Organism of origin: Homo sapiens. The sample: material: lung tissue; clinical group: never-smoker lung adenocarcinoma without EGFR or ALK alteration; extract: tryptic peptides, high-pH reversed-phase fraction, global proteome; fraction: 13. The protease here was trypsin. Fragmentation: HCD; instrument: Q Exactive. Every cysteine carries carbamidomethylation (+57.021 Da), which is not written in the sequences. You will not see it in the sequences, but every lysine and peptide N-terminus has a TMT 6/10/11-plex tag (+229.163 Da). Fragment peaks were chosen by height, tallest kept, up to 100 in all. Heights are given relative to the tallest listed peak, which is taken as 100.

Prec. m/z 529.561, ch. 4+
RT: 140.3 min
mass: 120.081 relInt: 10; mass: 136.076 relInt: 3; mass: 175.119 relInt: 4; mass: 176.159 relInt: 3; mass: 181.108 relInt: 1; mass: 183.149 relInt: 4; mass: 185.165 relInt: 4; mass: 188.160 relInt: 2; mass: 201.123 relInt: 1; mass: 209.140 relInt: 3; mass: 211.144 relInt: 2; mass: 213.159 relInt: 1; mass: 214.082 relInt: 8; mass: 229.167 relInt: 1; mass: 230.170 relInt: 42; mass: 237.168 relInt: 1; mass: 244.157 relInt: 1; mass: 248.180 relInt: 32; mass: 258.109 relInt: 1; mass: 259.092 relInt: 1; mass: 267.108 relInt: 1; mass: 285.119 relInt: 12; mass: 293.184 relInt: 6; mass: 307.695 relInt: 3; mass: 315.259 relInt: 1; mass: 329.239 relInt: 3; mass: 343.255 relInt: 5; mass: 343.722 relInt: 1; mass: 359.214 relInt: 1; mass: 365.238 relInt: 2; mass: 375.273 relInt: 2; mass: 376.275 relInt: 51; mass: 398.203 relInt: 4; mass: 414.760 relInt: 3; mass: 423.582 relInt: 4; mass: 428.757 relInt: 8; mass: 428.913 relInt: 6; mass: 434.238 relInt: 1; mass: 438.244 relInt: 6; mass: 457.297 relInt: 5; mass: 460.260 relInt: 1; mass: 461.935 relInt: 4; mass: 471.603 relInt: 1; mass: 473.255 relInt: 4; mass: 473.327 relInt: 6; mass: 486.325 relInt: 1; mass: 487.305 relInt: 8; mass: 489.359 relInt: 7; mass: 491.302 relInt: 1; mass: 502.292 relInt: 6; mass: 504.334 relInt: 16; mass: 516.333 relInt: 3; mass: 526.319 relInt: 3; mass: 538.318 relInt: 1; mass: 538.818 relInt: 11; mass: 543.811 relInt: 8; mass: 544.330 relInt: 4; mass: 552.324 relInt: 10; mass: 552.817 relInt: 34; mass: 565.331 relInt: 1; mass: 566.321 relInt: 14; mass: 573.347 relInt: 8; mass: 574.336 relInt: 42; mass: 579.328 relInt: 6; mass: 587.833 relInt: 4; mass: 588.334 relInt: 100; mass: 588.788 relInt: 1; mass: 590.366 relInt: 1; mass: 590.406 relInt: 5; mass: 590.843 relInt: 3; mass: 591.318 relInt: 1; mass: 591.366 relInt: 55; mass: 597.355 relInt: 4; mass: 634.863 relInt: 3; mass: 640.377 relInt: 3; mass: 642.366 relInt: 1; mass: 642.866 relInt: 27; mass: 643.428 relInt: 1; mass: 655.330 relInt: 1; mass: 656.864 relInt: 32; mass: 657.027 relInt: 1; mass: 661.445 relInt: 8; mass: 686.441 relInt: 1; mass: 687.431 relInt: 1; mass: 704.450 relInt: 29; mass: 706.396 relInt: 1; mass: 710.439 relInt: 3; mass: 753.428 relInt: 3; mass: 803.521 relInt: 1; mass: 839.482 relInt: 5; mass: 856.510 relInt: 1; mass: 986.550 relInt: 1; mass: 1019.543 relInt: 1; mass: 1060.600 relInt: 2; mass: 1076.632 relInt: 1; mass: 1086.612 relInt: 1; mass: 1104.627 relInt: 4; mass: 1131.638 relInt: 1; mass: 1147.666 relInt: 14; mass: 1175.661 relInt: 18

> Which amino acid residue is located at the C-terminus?
Residue: lysine (K).

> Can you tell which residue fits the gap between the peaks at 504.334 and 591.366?
Subtraction gives 87.032, which matches the residue mass of serine (S) (87.032).

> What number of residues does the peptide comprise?
Length: 14 residues.

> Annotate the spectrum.
y1 +K 376.275
y2 +Q 504.334
y3 +S 591.366
y4 +L 704.450
y5 +V 803.521
b1 +V 329.239
b3^2 +ER 307.695
b5 +LE 856.510
b5^2 428.757
b6^2 +F 502.292
b7 +T 1104.627
b7^2 552.817
b8 +A 1175.661
b8^2 588.334
b9^2 +H 656.864
b9^3 438.244
b10^2 +V 706.396
y2-H2O 486.325
y2-NH3 487.305
y2-NH3^2 244.157
y3-NH3 574.336
y4-H2O 686.441
y4-H2O^2 343.722
b3-NH3 597.355
b4-NH3 710.439
b5-NH3 839.482
b6-NH3 986.550
b7-H2O 1086.612
b7-H2O^2 543.811
b8-H2O^2 579.328
a7 1076.632
a8 1147.666
internal VL-CO 185.165
internal LS 201.123
internal VL 213.159
imm(F) 120.081
cleaved tag 230.170

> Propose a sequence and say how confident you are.
1) VERLEFTAHVLSQK (prob. 0.99)

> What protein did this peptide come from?
Olfactomedin-4 (OLFM4, Q6UX06), residues 99 to 112.

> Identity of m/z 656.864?
Peak m/z 656.864 -> b9^2: the first 9 residues (VERLEFTAH), charge 2+.